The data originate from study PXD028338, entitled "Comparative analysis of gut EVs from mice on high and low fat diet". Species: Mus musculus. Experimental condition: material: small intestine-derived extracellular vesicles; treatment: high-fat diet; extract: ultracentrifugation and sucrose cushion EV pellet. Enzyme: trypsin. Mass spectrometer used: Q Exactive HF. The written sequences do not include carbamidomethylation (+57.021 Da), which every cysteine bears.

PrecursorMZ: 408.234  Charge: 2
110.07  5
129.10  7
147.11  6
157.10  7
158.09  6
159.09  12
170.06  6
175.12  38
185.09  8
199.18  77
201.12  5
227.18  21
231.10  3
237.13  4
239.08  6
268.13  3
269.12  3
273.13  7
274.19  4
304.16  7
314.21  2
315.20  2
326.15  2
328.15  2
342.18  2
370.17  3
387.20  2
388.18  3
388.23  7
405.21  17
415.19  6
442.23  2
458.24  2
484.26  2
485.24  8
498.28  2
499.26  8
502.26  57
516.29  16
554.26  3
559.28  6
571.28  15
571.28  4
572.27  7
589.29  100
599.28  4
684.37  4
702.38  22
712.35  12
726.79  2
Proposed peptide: LLSPTER
Match confidence: firm, 99%
Modifications: none
Elemental formula: C35H62N10O12
Share of listed intensity explained: 72%
Backbone bonds with an ion: 6 of 6
Observed mass: 814.453 Da
Peaks accounted for:
157.10	internal-SP-CO
158.09	y(1)-NH3
175.12	y(1)
185.09	internal-SP
199.18	a(2)
201.12	internal-LS
227.18	b(2)
231.10	internal-TE
304.16	y(2)
314.21	b(3)
328.15	internal-PTE
387.20	y(3)-H2O
388.18	y(3)-NH3
405.21	y(3)
484.26	y(4)-H2O
485.24	y(4)-NH3
502.26	y(4)
571.28	y(5)-H2O
572.27	y(5)-NH3
589.29	y(5)
684.37	y(6)-H2O
702.38	y(6)